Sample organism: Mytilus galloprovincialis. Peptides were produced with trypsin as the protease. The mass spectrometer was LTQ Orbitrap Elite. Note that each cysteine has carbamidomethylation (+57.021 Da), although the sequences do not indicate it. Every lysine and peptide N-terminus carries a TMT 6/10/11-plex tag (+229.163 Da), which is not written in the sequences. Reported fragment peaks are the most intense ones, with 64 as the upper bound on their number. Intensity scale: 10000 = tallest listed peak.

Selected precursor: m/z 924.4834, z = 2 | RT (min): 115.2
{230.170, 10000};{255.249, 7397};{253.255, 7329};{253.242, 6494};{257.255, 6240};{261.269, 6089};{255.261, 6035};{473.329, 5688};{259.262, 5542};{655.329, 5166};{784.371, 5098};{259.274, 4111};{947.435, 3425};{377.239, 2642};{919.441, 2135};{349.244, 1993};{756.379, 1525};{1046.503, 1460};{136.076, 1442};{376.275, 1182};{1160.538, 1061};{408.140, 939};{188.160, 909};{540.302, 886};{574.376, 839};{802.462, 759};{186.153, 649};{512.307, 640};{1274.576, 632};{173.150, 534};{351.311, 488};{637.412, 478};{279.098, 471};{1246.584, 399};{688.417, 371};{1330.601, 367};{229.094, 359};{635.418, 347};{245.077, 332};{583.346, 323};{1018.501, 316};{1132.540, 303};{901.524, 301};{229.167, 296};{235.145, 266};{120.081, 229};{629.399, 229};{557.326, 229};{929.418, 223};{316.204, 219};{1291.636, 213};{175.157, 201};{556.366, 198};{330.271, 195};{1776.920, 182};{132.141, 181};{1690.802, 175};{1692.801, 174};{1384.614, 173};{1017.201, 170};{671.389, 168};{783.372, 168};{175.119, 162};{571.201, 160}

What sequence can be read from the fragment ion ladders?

From precursor m/z 924.4834 and charge 2+, the neutral mass comes to 1846.952 Da.

The y series goes from the C-terminus, and its starting value is water plus a proton (19.018):
y1 376.275: +357.257 = K(+229.16)
y2 473.329: +97.054 = P
y3 574.376: +101.047 = T
y4 688.417: +114.041 = N
y5 802.462: +114.045 = N
y6 901.524: +99.062 = V
Step from the final y ion to the whole peptide (MH+): 946.44 = a stretch that the mass alone does not identify

b series from the N-terminal end, starting value H+ (1.007):
b1 377.239: +376.232 = F with the terminal +229.16
b2 540.302: +163.063 = Y
b3 655.329: +115.027 = D
b4 784.371: +129.042 = E
b5 947.435: +163.064 = Y
b6 1046.503: +99.068 = V
b7 1160.538: +114.035 = N

The assignment is FYDEYVNNTPK, and calculation gives its mass as 1846.951 Da.

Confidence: 99%
Annotated peaks: y1+ 376.275 | y2+ 473.329 | y3+ 574.376 | y4+ 688.417 | y5+ 802.462 | y6+ 901.524 | b1+ 377.239 | b2+ 540.302 | b3+ 655.329 | b4+ 784.371 | b5+ 947.435 | b6+ 1046.503 | b7+ 1160.538 | y3-H2O+ 556.366 | y4-NH3+ 671.389 | y9-NH3+ 1291.636 | b5-H2O+ 929.418 | a1+ 349.244 | a2+ 512.307 | a4+ 756.379 | a5+ 919.441 | a6+ 1018.501 | internal-YDE 408.140 | internal-YDEY 571.201 | imm(F) 120.081 | imm(Y) 136.076 | cleaved tag 230.170